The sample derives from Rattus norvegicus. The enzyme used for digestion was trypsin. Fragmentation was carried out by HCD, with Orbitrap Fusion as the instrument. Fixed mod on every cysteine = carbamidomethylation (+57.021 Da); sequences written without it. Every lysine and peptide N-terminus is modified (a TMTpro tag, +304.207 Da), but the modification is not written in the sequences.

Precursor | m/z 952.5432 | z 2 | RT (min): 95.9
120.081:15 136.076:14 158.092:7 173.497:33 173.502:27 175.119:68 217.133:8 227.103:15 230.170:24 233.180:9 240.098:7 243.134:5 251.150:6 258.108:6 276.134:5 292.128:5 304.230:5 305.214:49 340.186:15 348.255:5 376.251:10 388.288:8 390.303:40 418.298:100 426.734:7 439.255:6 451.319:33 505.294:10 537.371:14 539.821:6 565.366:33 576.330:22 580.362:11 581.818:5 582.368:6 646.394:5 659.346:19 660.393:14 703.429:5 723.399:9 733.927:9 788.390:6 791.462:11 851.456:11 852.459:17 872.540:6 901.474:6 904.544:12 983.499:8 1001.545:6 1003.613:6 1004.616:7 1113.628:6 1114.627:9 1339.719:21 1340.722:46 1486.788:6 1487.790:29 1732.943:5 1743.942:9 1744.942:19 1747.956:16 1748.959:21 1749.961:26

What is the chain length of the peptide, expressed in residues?
Peptide length = 13 residues.

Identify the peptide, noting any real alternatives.
1. LFPELVLEQQLDR: near certain, 99%

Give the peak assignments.
120.081	F immonium
158.092	y1-NH3
175.119	y1
305.214	tag ion
340.186	internal PEL
390.303	a1
418.298	b1
439.255	internal PELV
537.371	a2
565.366	b2
659.346	y5
788.390	y6
791.462	b4
901.474	y7
904.544	b5
1003.613	b6
1004.616	b6 iso1
1113.628	y9
1339.719	y11
1486.788	y12